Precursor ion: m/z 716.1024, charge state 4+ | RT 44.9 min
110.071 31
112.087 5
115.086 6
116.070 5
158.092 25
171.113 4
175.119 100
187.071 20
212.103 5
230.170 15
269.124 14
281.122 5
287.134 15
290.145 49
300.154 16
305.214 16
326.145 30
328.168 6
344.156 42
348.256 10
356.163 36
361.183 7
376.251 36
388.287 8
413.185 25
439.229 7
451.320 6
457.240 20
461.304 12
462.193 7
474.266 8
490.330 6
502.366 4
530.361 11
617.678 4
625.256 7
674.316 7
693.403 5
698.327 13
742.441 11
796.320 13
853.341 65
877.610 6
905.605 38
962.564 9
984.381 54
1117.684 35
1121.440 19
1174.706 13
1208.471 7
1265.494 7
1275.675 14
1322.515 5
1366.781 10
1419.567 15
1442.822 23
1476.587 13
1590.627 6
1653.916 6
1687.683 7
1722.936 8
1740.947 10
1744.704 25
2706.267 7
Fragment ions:
- 175.12: y1 +R
- 290.15: y2 +D
- 462.19: y4 +GD
- 625.26: y5 +Y
- 796.32: y7 +GN
- 853.34: y8 +G
- 984.38: y9 +M
- 1121.44: y10 +H
- 1208.47: y11 +S
- 1265.49: y12 +G
- 1322.52: y13 +G
- 1419.57: y14 +P
- 1476.59: y15 +G
- 1590.63: y17 +GG
- 1687.68: y18 +P
- 1744.70: y19 +G
- 376.25: b1 +[+304.2071]-A
- 905.61: b3 +PK[+304.2071]
- 1117.68: b5 +PD
- 1174.71: b6 +G
- 693.40: b9^2 +PGG
- 1442.82: b10 +G
- 1653.92: b13 +PGG
- 1740.95: b14 +S
- 158.09: y1-17
- 1722.94: b14-18
- 348.26: a1
- 877.61: a3
- 212.10: int GPG
- 269.12: int GPGG
- 502.37: int PK[+304.2071]-28
- 530.36: int PK[+304.2071]
- 742.44: int PK[+304.2071]PD
- 110.07: imm H
- 112.09: imm R-17
- 305.21: tag ion
Match: [+304.2071]-APK[+304.2071]PDGPGGGPGGSHMGGNYGDDR
Reliability: 99%
Mods: a TMTpro tag on the N-terminus and a TMTpro tag on K3
Calculated mass: 2860.3808 Da
Precursor mass error: -0.1 ppm
Backbone bonds with an ion: 18 of 23
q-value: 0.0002
Precursor neutral mass: 2860.380 Da
Order not shown by the fragments: P2-K3, P4-D5, G18-N19, G21-D22

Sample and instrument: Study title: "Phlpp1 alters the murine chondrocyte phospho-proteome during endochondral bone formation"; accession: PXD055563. organism=Mus musculus. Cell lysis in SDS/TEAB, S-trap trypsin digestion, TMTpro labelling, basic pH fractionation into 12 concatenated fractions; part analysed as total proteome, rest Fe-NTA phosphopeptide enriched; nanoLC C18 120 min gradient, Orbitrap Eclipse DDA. Sample details: material: chondrocytes; extract: total protein (unenriched); fraction: 02. Proteolytic enzyme: trypsin.